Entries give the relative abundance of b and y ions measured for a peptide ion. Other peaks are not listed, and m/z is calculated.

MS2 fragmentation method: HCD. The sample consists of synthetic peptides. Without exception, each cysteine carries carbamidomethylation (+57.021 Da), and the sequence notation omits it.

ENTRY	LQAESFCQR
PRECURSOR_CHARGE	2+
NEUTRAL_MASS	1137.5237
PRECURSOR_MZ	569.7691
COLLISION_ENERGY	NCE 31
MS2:
175.119:641 "y1"
242.150:6479 "b2"
303.178:388 "y2"
305.642:7 "y4²⁺"
313.187:1301 "b3"
349.158:53 "y5²⁺"
413.679:24 "y6²⁺"
449.198:16 "y7²⁺"
463.208:1172 "y3"
513.227:82 "y8²⁺"
529.262:65 "b5"
610.277:1013 "y4"
676.330:53 "b6"
697.309:3418 "y5"
826.351:2450 "y6"
836.361:47 "b7"
897.388:10000 "y7"
1025.447:506 "y8"

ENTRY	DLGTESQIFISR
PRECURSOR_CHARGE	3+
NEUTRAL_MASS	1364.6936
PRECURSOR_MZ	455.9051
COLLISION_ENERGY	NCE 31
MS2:
175.119:2603 "y1"
229.118:1838 "b2"
261.655:853 "y4²⁺"
262.151:2395 "y2"
286.140:297 "b3"
318.197:475 "y5²⁺"
375.235:4165 "y3"
387.187:390 "b4"
490.264:121 "y8²⁺"
516.230:314 "b5"
522.303:10000 "y4"
569.299:63 "y10²⁺"
603.262:622 "b6"
635.388:2920 "y5"
731.321:626 "b7"
763.446:1545 "y6"
844.405:439 "b8"
850.478:1283 "y7"
979.521:375 "y8"
991.473:186 "b9"

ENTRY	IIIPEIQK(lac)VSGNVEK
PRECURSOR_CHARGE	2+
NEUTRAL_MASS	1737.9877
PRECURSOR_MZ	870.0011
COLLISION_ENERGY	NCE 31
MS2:
147.113:2080 "y1"
227.175:10000 "b2"
276.155:1707 "y2"
340.259:995 "b3"
366.698:230 "y7²⁺"
489.267:545 "y4"
504.310:37 "b8²⁺"
546.288:1875 "y5"
566.355:774 "b5"
587.327:311 "y10²⁺"
633.320:2712 "y6"
651.849:65 "y11²⁺"
700.375:4771 "y12²⁺"
732.389:2391 "y7"
756.917:715 "y13²⁺"
813.459:59 "y14²⁺"
932.505:1149 "y8"
1060.563:2554 "y9"
1173.647:1583 "y10"
1302.690:128 "y11"
1399.743:5513 "y12"

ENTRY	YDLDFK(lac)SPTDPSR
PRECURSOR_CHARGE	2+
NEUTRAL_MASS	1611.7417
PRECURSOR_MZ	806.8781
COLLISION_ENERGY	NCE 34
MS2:
175.119:3430 "y1"
279.098:3259 "b2"
359.204:10000 "y3"
392.182:474 "b3"
474.231:197 "y4"
507.209:1219 "b4"
575.278:269 "y5"
654.277:342 "b5"
672.331:4607 "y6"
759.363:7295 "y7"
959.479:4055 "y8"
1106.548:2539 "y9"
1221.575:2480 "y10"
1334.659:447 "y11"
1449.686:242 "y12"

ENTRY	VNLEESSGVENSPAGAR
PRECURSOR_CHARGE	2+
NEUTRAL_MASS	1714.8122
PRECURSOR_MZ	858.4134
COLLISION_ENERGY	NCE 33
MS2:
175.119:1957 "y1"
214.119:10000 "b2"
246.156:232 "y2"
303.178:1148 "y3"
327.203:2629 "b3"
374.215:188 "y4"
456.245:974 "b4"
471.267:3633 "y5"
558.299:2328 "y6"
585.288:394 "b5"
672.342:3208 "y7"
801.385:6289 "y8"
816.373:245 "b8"
900.453:1700 "y9"
957.475:6196 "y10"
1044.484:6577 "b10"
1044.507:6577 "y11"
1131.539:8237 "y12"
1260.582:6865 "y13"
1389.624:3909 "y14"
1502.708:1082 "y15"

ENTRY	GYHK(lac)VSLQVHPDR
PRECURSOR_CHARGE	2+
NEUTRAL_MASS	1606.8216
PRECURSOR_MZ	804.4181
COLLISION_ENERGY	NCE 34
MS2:
175.119:4700 "y1"
290.146:255 "y2"
358.151:6040 "b3"
387.199:5293 "y3"
524.258:2678 "y4"
558.267:4719 "b4"
623.326:1515 "y5"
625.846:326 "y10²⁺"
657.336:1661 "b5"
694.376:2629 "y11²⁺"
744.367:553 "b6"
751.385:1361 "y6"
857.452:428 "b7"
864.469:1721 "y7"
951.501:9526 "y8"
985.510:775 "b8"
1050.569:10000 "y9"
1084.579:782 "b9"
1221.637:615 "b10"
1250.685:6768 "y10"
1387.744:457 "y11"
1433.717:316 "b12"

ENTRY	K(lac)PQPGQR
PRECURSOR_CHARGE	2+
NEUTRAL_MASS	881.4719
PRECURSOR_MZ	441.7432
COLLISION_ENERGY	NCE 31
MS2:
175.119:4443 "y1"
229.130:545 "y4²⁺"
262.147:484 "b4²⁺"
293.159:543 "y5²⁺"
298.176:2632 "b2"
303.178:1014 "y2"
341.685:5156 "y6²⁺"
360.199:1204 "y3"
426.235:5122 "b3"
457.252:10000 "y4"
523.287:176 "b4"
585.310:2837 "y5"
682.363:6240 "y6"
708.367:359 "b6"

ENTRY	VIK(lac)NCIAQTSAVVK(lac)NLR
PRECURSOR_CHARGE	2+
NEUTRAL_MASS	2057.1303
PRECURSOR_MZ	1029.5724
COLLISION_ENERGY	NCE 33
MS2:
175.119:2537 "y1"
213.160:2764 "b2"
288.203:465 "y2"
402.246:1400 "y3"
413.276:2839 "b3"
527.319:1027 "b4"
602.362:2311 "y4"
701.430:2242 "y5"
800.499:1044 "y6"
828.953:352 "b14²⁺"
871.536:1324 "y7"
885.975:144 "b15²⁺"
958.568:3674 "y8"
1059.616:4768 "y9"
1187.674:4868 "y10"
1258.711:10000 "y11"
1371.795:3269 "y12"

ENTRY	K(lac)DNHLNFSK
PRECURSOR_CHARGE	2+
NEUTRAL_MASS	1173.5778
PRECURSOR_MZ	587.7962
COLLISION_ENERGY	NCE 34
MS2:
147.113:10000 "y1"
234.145:5430 "y2"
316.150:1793 "b2"
381.213:2450 "y3"
397.693:3340 "b6²⁺"
430.193:1270 "b3"
487.738:1536 "y8²⁺"
495.256:2983 "y4"
567.252:3328 "b4"
608.340:3540 "y5"
680.336:3481 "b5"
794.379:6338 "b6"
859.442:1455 "y7"
941.448:2012 "b7"

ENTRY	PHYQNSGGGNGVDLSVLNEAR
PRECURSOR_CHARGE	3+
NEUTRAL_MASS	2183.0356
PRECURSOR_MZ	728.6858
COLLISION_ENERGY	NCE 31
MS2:
175.119:8145 "y1"
188.103:125 "y3²⁺"
235.119:3772 "b2"
245.124:434 "y4²⁺"
351.201:2225 "y6²⁺"
375.199:909 "y3"
398.182:347 "b3"
421.183:300 "b8²⁺"
451.259:522 "y8²⁺"
489.242:3806 "y4"
506.715:667 "b10²⁺"
526.241:3208 "b4"
535.226:4385 "b11²⁺"
602.326:10000 "y5"
640.284:3254 "b5"
642.274:4199 "b13²⁺"
672.349:292 "y13²⁺"
701.394:4302 "y6"
742.332:315 "b15²⁺"
788.426:7231 "y7"
841.359:211 "b8"
848.408:1625 "b17²⁺"
898.380:786 "b9"
901.510:2231 "y8"
1012.423:2197 "b10"
1016.537:8594 "y9"
1069.445:2952 "b11"
1115.605:1360 "y10"
1168.513:454 "b12"
1172.627:276 "y11"
1283.540:689 "b13"
1286.670:334 "y12"

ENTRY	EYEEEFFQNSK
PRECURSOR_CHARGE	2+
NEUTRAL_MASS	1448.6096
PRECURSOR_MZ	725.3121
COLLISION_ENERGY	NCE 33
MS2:
147.113:1605 "y1"
234.145:2773 "y2"
293.113:3401 "b2"
348.188:6807 "y3"
385.695:258 "y6²⁺"
422.156:1120 "b3"
476.246:4858 "y4"
551.198:529 "b4"
623.315:10000 "y5"
770.383:9092 "y6"
899.426:6299 "y7"
1028.468:6504 "y8"
1157.511:5132 "y9"
1320.574:201 "y10"